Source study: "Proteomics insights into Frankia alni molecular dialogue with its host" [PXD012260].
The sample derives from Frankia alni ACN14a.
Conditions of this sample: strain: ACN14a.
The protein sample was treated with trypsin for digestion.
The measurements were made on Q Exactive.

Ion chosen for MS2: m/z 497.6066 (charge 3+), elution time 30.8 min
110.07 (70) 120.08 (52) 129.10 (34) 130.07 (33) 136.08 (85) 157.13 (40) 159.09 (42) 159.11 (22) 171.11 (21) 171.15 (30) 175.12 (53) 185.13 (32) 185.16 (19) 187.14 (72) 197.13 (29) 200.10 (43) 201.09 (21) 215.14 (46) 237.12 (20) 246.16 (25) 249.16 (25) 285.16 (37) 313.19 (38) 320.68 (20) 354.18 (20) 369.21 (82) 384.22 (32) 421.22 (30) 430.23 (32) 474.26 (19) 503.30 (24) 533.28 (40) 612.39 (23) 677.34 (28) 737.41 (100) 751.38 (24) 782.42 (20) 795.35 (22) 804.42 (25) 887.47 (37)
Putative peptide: LAQLGAAEPHLTNR
Certainty: high, 99%
Precursor mass error: -1.4 ppm; Intensity explained: 37%; Backbone bonds with an ion: 7 of 13; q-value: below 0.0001; From protein: Peptidase M48 domain-containing protein (FRAAL3843, Q0RJ28); Protein's organism: Frankia alni; Precursor neutral mass: 1489.798 Da; Order taken from the database: L1-A2, G5-E8, L11-N13
Peak labels: 110.07: immonium H | 157.13: a2 | 175.12: y1 | 185.13: b2 | 200.10: internal GAA | 313.19: b3 | 320.68: y5(2+) | 369.21: y6(2+) | 503.30: y4 | 533.28: y10(2+) | 737.41: y6